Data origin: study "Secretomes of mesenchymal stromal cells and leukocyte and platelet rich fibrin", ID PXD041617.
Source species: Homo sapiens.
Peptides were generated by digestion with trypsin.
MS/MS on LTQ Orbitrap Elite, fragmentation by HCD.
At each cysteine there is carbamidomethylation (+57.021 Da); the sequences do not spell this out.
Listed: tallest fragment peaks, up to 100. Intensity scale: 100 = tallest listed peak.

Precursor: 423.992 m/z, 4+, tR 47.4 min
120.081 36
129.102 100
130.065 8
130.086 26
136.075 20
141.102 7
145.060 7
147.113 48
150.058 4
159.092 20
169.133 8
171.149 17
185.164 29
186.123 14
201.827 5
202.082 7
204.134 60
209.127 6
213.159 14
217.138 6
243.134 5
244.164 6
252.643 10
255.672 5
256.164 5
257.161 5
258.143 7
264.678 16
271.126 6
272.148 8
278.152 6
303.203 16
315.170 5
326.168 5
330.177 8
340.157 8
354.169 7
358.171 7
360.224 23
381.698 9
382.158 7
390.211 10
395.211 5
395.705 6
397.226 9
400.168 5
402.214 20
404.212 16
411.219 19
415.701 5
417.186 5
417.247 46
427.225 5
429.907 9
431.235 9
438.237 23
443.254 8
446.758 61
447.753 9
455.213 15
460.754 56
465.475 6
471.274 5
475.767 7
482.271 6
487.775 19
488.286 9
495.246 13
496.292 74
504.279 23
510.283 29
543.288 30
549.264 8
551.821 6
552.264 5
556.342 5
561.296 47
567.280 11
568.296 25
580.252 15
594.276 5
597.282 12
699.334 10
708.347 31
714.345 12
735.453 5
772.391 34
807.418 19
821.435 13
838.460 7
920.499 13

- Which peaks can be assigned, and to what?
  147.113	y1
204.134	y2
303.203	y3
360.224	y4
417.247	y5
209.127	y5++
504.279	y6
252.643	y6++
561.296	y7
417.186	b3
580.252	b4
708.347	b5
821.435	b6
411.219	b6++
920.499	b7
460.754	b7++
510.283	b8++
397.226	b10+++
129.102	y1-H2O
130.086	y1-NH3
186.123	y2-H2O
543.288	y7-H2O
272.148	y7-H2O++
271.126	b2-NH3
400.168	b3-NH3
402.214	b6-H2O++
145.060	int(GS)
185.164	int(LV-CO)
202.082	int(GSG)
213.159	int(LV)
258.143	int(LGS)
136.075	imm Y

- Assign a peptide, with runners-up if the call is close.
  1) MREYKLVVLGSGGVGK	99%

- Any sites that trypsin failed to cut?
  2 left uncut: after R2 and K5.

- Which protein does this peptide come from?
  Ras-related protein Rap-1A (RAP1A, P62834), residues 1 to 16 (shared; other genes: 1).

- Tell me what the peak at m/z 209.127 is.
  The ion observed at m/z 209.127 is y5++. It represents the last 5 residues (GGVGK), charge 2+.